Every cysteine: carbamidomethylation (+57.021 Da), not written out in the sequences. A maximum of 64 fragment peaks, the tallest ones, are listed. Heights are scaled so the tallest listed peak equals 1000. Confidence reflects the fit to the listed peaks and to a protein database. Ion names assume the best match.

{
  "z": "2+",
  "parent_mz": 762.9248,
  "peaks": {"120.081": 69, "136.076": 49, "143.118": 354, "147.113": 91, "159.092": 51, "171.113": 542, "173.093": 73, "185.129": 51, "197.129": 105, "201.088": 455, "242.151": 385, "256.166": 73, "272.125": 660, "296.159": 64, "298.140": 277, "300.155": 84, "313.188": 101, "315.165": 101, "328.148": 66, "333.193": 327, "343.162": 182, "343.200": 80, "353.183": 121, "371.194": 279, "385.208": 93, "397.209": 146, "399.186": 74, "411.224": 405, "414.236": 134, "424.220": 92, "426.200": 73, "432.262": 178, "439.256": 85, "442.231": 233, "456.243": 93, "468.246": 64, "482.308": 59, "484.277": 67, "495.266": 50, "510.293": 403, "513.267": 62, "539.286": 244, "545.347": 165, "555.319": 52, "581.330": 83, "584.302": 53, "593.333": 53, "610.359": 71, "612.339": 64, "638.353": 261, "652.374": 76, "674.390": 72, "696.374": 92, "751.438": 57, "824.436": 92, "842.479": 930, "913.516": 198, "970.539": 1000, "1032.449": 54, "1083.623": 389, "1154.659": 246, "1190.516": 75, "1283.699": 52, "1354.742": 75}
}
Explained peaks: 147.113 -> y1 | 333.193 -> y2 | 432.262 -> y3 | 545.347 -> y4 | 674.390 -> y5 | 842.479 -> y7 | 913.516 -> y8 | 970.539 -> y9 | 1083.623 -> y10 | 1154.659 -> y11 | 1283.699 -> y12 | 1354.742 -> y13 | 171.113 -> b2 | 242.151 -> b3 | 371.194 -> b4 | 442.231 -> b5 | 555.319 -> b6 | 612.339 -> b7 | 353.183 -> b4-H2O | 424.220 -> b5-H2O | 143.118 -> a2 | 343.200 -> a4 | 414.236 -> a5 | 173.093 -> internal-AE-CO | 185.129 -> internal-AL | 201.088 -> internal-AE | 272.125 -> internal-AEA | 298.140 -> internal-PAE | 300.155 -> internal-VAE | 313.188 -> internal-ALGA | 385.208 -> internal-AEAL | 411.224 -> internal-PAEL | 510.293 -> internal-PAELV | 696.374 -> internal-PAELVW | 159.092 -> immonium W
Hits:
  AVAEALGAPAELVWK	firm, 99%
Modifications: none
Elemental formula: C71H113N17O20
Monoisotopic mass: 1523.8348 Da
Mass error: +0.2 ppm
Explained intensity: 77%
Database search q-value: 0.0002
Protein match: NH(3)-dependent NAD(+) synthetase (nadE1, A0ABY3YY40)
Organism: Streptomyces rimosus
Observed mass: 1523.835 Da
Residues the ladder does not order: A1-V2, P9-A10

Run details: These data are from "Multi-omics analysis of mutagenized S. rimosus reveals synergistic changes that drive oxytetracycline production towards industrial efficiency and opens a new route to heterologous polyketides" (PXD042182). Species sampled: Streptomyces rimosus subsp. rimosus. Experimental condition: material: cells. Enzymatic digestion was performed using trypsin. Which instrument? Q Exactive HF. Peaks come from MaxQuant's processed lists, in which most multiply charged fragments are given as 1+.